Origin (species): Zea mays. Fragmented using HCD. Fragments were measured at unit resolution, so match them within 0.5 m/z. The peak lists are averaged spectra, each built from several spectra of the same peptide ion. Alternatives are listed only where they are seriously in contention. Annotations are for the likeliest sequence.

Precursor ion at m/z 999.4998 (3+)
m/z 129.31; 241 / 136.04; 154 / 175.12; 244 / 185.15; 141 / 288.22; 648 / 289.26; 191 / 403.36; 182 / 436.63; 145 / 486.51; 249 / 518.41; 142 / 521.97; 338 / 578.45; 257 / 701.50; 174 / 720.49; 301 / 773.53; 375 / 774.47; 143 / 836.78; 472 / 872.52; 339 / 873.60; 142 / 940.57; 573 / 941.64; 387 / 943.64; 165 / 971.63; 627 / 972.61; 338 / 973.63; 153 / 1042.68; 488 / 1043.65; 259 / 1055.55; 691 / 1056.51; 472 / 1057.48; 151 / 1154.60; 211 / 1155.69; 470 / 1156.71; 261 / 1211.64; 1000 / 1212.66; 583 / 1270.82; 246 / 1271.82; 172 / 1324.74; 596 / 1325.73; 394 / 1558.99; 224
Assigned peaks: 175.12: y1; 288.22: y2; 403.36: y3; 518.41: y4; 720.49: y6; 940.57: y8; 1055.55: y9; 1154.60: y10; 1211.64: y11; 1324.74: y12; 773.53: b6; 872.52: b7; 486.51: b8^2; 1042.68: b9; 521.97: b9^2; 1155.69: b10; 578.45: b10^2; 1270.82: b11; 836.78: b15^2; 943.64: a8; 971.63: b8 or b18^2; 136.04: immonium Y; 774.47: b6 isotope; 873.60: b7 isotope; 941.64: y8 isotope; 1043.65: b9 isotope; 1056.51: y9 isotope; 1156.71: b10 isotope; 1212.66: y11 isotope; 1271.82: b11 isotope; 1325.73: y12 isotope
Match: RYPLQDVVALDSSN(deam)IIGVDGYTTDDLR (98%)
Modified residues: deamidation on N14 | Chemical formula: C130H206N34O47 | Calculated monoisotopic mass: 2995.4775 Da | Order not shown by the fragments: R1-D6, S12-I15, G20-Y21